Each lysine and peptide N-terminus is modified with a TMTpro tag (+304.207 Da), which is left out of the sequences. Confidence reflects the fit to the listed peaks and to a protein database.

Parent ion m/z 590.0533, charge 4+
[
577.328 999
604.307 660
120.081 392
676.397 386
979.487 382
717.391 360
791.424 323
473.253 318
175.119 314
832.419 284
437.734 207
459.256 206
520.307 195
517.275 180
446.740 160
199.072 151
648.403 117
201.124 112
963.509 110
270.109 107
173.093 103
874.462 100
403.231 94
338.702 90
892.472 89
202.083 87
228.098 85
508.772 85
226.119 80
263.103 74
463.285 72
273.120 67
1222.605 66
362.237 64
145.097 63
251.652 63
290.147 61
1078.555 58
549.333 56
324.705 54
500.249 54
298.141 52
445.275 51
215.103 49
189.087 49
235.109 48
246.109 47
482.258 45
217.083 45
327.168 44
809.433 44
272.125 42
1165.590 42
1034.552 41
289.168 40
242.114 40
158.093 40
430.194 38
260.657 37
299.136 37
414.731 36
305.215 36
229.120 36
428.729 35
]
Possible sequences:
1. GTGGVDTAATGSVFDISNLDR (confidence 0.99)
Modified residues: only the fixed ones | Theoretical neutral mass: 2356.1831 Da | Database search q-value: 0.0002 | From protein: Creatine kinase U-type, mitochondrial (Ckmt1, P30275) | Protein positions: 355-375 | Taxon: Mus musculus | Measured neutral mass: 2356.184 Da | Residues whose order the peaks leave open: none
Fragment assignments: 577.328 is b4 | 604.307 is y5 | 120.081 is imm(F) | 676.397 is b5 | 979.487 is y8 | 717.391 is y6 | 791.424 is b6 | 175.119 is y1 | 832.419 is y7 | 520.307 is b3 | 517.275 is y4 | 199.072 is int(DT-H2O) | 648.403 is a5 | 201.124 is int(IS) | 963.509 is b8 | 173.093 is int(TA) | 874.462 is b7-H2O | 403.231 is y3 | 892.472 is b7 | 202.083 is int(SN) | 228.098 is int(TGS-H2O) | 263.103 is int(FD) | 463.285 is b2 | 273.120 is y2-NH3 | 1222.605 is y11 | 362.237 is b1 | 145.097 is int(TA-CO) | 290.147 is y2 | 1078.555 is y9 | 549.333 is a4 | 500.249 is y4-NH3 | 445.275 is b2-H2O | 215.103 is int(VD) | 189.087 is int(DT-CO) | 235.109 is int(FD-CO) | 246.109 is int(TGS) | 217.083 is int(DT) | 272.125 is int(GVD) | 1165.590 is y10 | 1034.552 is b9 | 158.093 is y1-NH3 | 430.194 is int(DISN) | 305.215 is whole tag | 229.120 is int(DI)

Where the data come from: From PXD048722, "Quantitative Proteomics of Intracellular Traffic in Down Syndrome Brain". Sample: Mus musculus. Experimental condition: strain: Ts65Dn x B6C3F1 offspring; material: cerebral cortex synaptic fraction; extract: Triton-insoluble synaptic fraction. The protein sample was treated with trypsin for digestion. Run on Orbitrap Fusion.